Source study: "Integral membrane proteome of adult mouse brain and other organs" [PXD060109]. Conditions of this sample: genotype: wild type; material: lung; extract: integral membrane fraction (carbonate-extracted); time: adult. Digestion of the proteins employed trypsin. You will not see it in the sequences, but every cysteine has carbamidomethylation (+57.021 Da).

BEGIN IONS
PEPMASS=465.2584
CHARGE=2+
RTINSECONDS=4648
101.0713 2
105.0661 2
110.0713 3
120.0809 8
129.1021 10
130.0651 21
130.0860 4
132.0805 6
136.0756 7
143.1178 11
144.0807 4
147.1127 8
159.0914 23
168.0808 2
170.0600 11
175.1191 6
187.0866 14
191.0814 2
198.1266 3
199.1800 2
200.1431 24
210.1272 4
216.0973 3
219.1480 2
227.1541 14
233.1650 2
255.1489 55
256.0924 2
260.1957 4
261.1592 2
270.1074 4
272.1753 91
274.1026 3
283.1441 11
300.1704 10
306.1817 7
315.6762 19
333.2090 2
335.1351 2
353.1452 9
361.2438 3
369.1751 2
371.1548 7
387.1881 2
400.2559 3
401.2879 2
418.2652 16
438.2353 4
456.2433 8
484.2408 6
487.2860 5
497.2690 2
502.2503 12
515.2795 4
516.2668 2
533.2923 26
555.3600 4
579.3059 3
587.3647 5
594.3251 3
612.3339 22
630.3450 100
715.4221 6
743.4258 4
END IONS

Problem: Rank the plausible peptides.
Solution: WLPN[Deamidated]GTLK, high, 99%

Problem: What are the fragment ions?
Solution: 129.1021 y1-18, 130.0860 y1-17, 147.1127 y1, 159.0914 imm. W, 256.0924 N[Deamidated]GT-18 internal, 260.1957 y2, 270.1074 PN[Deamidated]G internal, 272.1753 a2, 274.1026 N[Deamidated]GT internal, 300.1704 b2, 315.6762 y6(2+), 361.2438 y3, 371.1548 PN[Deamidated]GT internal, 387.1881 N[Deamidated]GTL internal, 400.2559 y4-18, 418.2652 y4, 484.2408 PN[Deamidated]GTL internal, 515.2795 y5-18, 516.2668 y5-17, 533.2923 y5, 612.3339 y6-18, 630.3450 y6, 743.4258 y7